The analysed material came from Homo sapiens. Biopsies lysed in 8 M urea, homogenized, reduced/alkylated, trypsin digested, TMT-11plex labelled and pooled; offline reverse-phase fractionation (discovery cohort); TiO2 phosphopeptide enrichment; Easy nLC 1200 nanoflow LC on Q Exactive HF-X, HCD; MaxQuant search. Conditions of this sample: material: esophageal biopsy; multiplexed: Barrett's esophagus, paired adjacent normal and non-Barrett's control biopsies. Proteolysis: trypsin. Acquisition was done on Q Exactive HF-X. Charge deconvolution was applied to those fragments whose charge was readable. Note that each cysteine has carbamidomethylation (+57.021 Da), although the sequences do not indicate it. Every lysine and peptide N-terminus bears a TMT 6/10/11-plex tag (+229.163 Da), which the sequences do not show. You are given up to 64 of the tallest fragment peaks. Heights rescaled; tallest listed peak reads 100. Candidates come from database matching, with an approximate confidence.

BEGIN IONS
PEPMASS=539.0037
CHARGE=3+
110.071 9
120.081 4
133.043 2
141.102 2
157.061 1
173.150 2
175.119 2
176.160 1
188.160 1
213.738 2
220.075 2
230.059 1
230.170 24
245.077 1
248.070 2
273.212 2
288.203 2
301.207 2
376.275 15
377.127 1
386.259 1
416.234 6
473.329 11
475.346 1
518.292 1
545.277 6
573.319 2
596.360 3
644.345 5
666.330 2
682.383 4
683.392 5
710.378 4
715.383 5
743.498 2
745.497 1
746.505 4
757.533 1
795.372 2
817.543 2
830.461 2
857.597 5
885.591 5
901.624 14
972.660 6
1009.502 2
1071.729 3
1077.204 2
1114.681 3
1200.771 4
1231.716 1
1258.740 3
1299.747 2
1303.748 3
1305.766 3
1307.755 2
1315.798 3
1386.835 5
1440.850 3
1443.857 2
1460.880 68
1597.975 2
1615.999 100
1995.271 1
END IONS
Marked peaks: 230.170 intact tag, 376.275 y1, 473.329 y2, 857.597 a4, 885.591 b4, 133.043 immonium C(cam), 757.533 b3
Putative peptide: IKGQPCPK
P(correct): 0.90
Lower-ranked matches: none close
PTMs: only the fixed ones; Molecular formula: C64[13C]12H130N15[15N]3O17S; Calculated monoisotopic mass: 1613.9896 Da; Intensity explained: 16%; Backbone bonds with an ion: 4 of 7; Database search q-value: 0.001